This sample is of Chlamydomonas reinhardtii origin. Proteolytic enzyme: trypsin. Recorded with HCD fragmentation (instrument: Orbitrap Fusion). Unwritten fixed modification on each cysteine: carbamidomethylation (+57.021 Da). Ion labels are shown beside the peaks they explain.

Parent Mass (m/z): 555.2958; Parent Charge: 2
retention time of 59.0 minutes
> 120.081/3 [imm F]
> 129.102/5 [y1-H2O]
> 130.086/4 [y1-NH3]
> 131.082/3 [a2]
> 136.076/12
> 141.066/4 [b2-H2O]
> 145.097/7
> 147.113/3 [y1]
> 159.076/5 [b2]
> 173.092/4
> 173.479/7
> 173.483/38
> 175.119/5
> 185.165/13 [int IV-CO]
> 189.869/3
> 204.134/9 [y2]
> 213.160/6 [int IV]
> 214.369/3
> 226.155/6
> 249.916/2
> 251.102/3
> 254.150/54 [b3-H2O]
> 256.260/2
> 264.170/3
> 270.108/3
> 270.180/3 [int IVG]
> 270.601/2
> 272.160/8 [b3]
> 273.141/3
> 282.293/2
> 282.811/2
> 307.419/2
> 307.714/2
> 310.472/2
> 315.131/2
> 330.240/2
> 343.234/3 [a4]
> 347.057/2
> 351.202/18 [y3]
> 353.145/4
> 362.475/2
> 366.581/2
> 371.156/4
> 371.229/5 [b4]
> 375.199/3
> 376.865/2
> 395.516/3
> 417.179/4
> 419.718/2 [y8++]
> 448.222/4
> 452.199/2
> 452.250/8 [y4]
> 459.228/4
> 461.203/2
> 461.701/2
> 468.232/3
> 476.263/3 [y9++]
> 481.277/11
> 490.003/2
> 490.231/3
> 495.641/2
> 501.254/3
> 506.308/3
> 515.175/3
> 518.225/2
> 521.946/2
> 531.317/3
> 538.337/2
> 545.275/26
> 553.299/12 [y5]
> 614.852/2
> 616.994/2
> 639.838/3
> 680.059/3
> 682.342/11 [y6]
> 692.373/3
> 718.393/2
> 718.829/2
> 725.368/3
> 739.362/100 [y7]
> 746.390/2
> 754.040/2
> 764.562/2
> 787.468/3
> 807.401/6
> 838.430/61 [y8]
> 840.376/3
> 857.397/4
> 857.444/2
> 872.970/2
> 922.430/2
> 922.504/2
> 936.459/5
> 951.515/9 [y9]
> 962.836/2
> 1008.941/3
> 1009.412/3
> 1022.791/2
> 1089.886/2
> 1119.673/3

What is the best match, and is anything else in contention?
GTIVGETTFGK
Reliability: 0.99

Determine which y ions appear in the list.
y1, y2, y3, y4, y5, y6, y7, y8 and y9.

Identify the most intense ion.
m/z 739.362, ion y7, the last 7 residues (GETTFGK), charge 1+.

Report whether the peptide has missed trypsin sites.
No.

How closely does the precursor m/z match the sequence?
The m/z should be 555.2955 in theory, so the error is +0.5 ppm.